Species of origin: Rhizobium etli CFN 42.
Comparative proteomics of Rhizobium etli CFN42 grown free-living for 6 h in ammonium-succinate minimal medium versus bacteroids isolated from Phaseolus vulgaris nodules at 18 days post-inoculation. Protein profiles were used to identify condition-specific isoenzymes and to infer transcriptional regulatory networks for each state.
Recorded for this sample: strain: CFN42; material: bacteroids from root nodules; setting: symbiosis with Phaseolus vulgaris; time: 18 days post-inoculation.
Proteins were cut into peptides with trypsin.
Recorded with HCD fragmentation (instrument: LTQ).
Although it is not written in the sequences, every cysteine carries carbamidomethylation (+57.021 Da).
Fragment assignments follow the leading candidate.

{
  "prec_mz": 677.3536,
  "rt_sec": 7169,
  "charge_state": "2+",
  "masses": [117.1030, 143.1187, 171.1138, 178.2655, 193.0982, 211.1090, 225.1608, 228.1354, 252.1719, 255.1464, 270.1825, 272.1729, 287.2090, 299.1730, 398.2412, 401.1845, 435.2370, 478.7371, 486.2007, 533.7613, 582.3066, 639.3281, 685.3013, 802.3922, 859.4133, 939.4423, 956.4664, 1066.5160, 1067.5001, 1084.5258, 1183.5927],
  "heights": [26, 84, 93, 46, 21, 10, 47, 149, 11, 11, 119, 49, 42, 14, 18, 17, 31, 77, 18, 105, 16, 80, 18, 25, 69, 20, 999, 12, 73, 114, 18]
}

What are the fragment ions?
{"272.17": "y(2)", "435.24": "y(3)", "582.31": "y(4)", "639.33": "y(5)", "802.39": "y(6)", "859.41": "y(7)", "956.47": "y(8)", "478.74": "y(8)^2+", "1084.53": "y(9)", "1183.59": "y(10)", "171.11": "b(2)", "270.18": "b(3)", "398.24": "b(4)", "255.15": "y(2)-NH3", "939.44": "y(8)-NH3", "1067.50": "y(9)-NH3", "252.17": "b(3)-H2O", "143.12": "a(2)", "228.14": "int VQ", "685.30": "int PGYGFY"}

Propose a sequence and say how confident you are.
1) GLVQPGYGFYPR [firm, 99%]

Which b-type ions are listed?
b2, b3 and b4.

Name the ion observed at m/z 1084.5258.
m/z 1084.5258 is due to y(9), that is, the last 9 residues (QPGYGFYPR), charge 1+.

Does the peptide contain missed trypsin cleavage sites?
Missed cleavages: none.

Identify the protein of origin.
Sugar ABC transporter, substrate-binding protein (RHE_PB00139, Q2K264), residues 203 to 214.